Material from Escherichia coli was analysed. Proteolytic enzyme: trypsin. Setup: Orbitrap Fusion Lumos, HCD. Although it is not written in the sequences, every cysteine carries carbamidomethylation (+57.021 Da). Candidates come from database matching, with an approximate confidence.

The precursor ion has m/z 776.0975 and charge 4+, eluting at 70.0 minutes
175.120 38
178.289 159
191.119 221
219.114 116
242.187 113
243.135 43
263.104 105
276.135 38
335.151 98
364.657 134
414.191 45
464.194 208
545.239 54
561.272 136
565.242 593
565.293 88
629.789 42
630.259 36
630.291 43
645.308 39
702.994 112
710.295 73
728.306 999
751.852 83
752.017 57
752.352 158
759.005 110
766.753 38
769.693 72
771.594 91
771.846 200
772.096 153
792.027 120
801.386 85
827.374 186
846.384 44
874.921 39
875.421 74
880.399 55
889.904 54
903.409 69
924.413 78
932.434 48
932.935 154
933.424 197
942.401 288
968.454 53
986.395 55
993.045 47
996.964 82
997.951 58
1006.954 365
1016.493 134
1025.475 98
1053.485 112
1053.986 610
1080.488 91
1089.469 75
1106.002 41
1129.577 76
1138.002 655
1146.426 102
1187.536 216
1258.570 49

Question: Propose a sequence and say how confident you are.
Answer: KDAM[+15.9949]VPMGGLLCMKDDSFFDVYTECR (98%)

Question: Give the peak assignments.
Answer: 728.31 -> y5, 1138.00 -> b20^2, 565.24 -> y4, 1006.95 -> b18^2, 942.40 -> y7, 1187.54 -> b21^2, 464.19 -> y3, 771.85 -> parent-17^4, 933.42 -> b17^2, 827.37 -> y6, 772.10 -> parent-17^4 isotope, 561.27 -> b5, 364.66 -> y5^2, 1016.49 -> b10, 792.03 -> b21^3, 759.01 -> b20^3, 263.10 -> int. FD, 335.15 -> y2, 771.59 -> parent-18^4, 1080.49 -> b19^2, 565.29 -> b11^2, 924.41 -> b17-18^2, 1129.58 -> b11, 1089.47 -> y8, 710.30 -> y5-18, 903.41 -> b9, 997.95 -> b18-18^2, 545.24 -> y8^2, 889.90 -> b16^2, 414.19 -> y6^2, 846.38 -> b8, 645.31 -> b12^2, 175.12 -> y1